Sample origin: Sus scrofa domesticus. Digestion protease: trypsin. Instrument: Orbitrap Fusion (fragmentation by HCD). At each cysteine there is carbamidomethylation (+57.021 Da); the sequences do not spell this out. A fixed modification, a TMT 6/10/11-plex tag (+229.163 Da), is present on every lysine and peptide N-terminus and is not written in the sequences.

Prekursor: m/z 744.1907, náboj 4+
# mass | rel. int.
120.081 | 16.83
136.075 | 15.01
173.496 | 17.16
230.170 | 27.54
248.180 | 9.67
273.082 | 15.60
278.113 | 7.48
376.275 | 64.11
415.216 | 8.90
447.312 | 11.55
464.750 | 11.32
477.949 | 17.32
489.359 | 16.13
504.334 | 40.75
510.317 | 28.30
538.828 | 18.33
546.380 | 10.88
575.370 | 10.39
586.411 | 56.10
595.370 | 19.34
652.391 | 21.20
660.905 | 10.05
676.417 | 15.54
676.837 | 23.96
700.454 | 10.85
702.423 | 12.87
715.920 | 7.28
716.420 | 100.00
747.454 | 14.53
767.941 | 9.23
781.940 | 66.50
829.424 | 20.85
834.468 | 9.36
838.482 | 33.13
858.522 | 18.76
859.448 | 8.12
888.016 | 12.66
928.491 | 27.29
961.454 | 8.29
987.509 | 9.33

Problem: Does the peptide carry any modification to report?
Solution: Yes. To be listed: deamidation on N5.

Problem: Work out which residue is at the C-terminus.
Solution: Residue: lysine (K).

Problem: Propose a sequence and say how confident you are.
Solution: KAVFN[Deamidated]GLNQMIVVELGTNPLK
Conf.: 95%

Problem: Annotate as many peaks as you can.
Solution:
120.081 imm(F)
230.170 whole tag
376.275 y(1)
489.359 y(2)
510.317 b(5) 2+
538.828 b(6) 2+
586.411 y(3)
595.370 b(7) 2+
652.391 b(8) 2+
700.454 y(4)
716.420 b(9) 2+
781.940 b(10) 2+
838.482 b(11) 2+
858.522 y(6)
888.016 b(12) 2+

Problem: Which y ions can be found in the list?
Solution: y1, y2, y3, y4 and y6.

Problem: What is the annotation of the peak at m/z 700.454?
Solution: m/z 700.454 is due to y(4), that is, the last 4 residues (NPLK), charge 1+.

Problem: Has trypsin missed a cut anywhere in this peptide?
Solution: The count is 1, after K1.

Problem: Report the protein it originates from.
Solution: Decorin (DCN, Q9XSD9), residues 168 to 188; number of other genes with the same peptide: 5.